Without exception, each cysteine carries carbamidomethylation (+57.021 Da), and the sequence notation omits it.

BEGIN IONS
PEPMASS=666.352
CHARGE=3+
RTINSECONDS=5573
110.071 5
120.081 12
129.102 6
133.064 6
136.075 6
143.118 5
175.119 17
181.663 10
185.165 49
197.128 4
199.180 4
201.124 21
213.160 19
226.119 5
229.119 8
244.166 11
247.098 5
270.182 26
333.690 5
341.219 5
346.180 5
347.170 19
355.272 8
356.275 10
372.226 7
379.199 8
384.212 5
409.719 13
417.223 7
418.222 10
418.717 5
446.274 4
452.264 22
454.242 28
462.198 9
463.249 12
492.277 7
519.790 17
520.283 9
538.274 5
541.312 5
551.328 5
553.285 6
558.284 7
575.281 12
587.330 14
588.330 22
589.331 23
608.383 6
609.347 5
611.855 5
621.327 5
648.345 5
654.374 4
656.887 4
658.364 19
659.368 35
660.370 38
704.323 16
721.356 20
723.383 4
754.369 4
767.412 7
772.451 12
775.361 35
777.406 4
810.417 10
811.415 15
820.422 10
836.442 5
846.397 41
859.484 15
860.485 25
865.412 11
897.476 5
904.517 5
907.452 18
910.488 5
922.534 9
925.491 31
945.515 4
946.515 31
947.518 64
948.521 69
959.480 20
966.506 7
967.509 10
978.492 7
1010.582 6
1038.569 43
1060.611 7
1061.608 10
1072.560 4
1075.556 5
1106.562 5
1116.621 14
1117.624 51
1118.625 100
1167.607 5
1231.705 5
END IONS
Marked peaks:
y_1: 175.119
y_3: 347.170
y_4: 462.198
y_5: 575.281
y_6: 704.323
y_7: 775.361
y_8: 846.397
y_9: 959.480
y_10: 1072.560
b_5: 553.285
b_6(2+): 333.690
b_7: 767.412
b_7(2+): 384.212
b_9: 925.491
b_9(2+): 463.249
b_10: 1038.569
b_10(2+): 519.790
b_12(2+): 611.855
b_8-18: 836.442
b_8-18(2+): 418.717
b_9-18(2+): 454.242
a_10: 1010.582
Match: RPANNLTSALLAAELDGDR (prob. 99%)
Modifications: none
Chemical formula: C83H141N27O30
Intensity explained: 24%
Taxon: Mycobacterium tuberculosis
Probable second peptide in the scan: DLLDSGDIGAAGVSNYSLAR, charge 3, m/z 665.33; its peaks: b_2 229.119, y_4 446.274, y_6 723.383, y_7 810.417, y_9 966.506

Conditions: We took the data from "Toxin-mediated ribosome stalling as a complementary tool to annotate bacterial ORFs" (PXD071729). Derived from Mycobacterium tuberculosis H37Rv. The digest was prepared with trypsin. Instrument: Orbitrap Eclipse.